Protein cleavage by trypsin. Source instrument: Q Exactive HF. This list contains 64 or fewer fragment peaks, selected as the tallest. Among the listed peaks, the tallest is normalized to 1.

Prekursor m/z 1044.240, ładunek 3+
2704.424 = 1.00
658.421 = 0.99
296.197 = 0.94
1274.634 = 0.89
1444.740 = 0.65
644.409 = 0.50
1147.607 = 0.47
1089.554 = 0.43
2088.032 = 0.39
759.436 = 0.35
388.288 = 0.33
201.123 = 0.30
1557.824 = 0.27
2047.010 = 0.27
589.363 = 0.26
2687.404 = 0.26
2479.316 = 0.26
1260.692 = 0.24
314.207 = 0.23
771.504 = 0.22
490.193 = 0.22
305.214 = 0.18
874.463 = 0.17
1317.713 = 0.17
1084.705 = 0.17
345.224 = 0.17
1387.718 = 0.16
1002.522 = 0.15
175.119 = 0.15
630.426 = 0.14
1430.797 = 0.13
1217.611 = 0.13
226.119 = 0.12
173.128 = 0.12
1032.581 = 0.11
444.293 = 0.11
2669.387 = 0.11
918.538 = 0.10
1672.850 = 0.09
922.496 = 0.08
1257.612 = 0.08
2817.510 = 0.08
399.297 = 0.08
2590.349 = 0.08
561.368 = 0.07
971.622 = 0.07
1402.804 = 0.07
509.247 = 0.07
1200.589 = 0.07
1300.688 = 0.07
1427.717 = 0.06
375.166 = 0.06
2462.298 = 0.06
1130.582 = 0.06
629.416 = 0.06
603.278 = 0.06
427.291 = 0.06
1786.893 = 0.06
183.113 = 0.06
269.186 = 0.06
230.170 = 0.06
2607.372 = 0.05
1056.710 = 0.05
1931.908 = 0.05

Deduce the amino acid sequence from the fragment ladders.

Precursor at m/z 1044.240 and 3+, hence neutral mass 3129.698 Da.

Series: y; read from: C-terminus; start: water plus a proton (19.018):
y1 175.119: +156.101 = R
y3 345.224: +170.105 = a gap that could be A + V, or G + L/I
y4 444.293: +99.069 = V
y6 644.409: +200.116 = a gap that could be L/I + S, or T + V
y7 759.436: +115.027 = D
y8 874.463: +115.027 = D
y9 1002.522: +128.059 = Q
y10 1089.554: +87.032 = S
y11 1217.611: +128.057 = Q
y12 1274.634: +57.023 = G
y13 1387.718: +113.084 = L/I
y14 1444.740: +57.022 = G
y15 1557.824: +113.084 = L/I
y16 1672.850: +115.026 = D
y17 1786.893: +114.043 = N
y19 2047.010: +260.117 = a gap that could be L/I + M(+15.99), or P + Y
y20 2479.316: +432.306 = K(+304.21)
y21 2607.372: +128.056 = Q
y22 2704.424: +97.052 = P
y23 2817.510: +113.086 = L/I
Gap between the last y ion and the whole peptide (MH+): 313.20 = an open gap

b ladder, read from the N-terminal end, beginning with a proton (1.007):
b2 201.123: +200.116 = a gap that could be L/I + S, or T + V
b3 314.207: +113.084 = L/I
b4 427.291: +113.084 = L/I
b(n) 1084.705: +657.414 = an open gap
b(n) 2687.404: +1602.699 = an open gap

These singly charged ions give only part of the sequence: [200.116]LLPQK[TMTpro][260.117]NDLGLGQSQDD[200.116]V[170.105]R. L = Leu or Ile.

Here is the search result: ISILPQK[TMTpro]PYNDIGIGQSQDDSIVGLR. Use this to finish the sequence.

IS weighs 200.116, for the gap of 200.116.
PY weighs 260.116, for the gap of 260.117.
SI weighs 200.116, for the gap of 200.116.
GL weighs 170.106, for the gap of 170.105.
Peptide mass: 3129.699 Da (calculated).

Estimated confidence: 0.99
Peak identities:
173.128 a2
175.119 y1
183.113 b2-18
201.123 b2
226.119 internal PQ
296.197 b3-18
305.214 whole tag
314.207 b3
345.224 y3
375.166 internal PYN
399.297 a4
427.291 b4
444.293 y4
490.193 internal PYND
561.368 internal QK[TMTpro]
603.278 internal PYNDI
644.409 y6
658.421 internal PQK[TMTpro]
759.436 y7
771.504 internal LPQK[TMTpro]
874.463 y8
918.538 internal PQK[TMTpro]PY
1002.522 y9
1032.581 internal PQK[TMTpro]PYN
1056.710 a7
1084.705 b7
1089.554 y10
1200.589 y11-17
1217.611 y11
1257.612 y12-17
1274.634 y12
1387.718 y13
1427.717 y14-17
1444.740 y14
1557.824 y15
1672.850 y16
1786.893 y17
2047.010 y19
2462.298 y20-17
2479.316 y20
2590.349 y21-17
2607.372 y21
2687.404 b22
2704.424 y22
2817.510 y23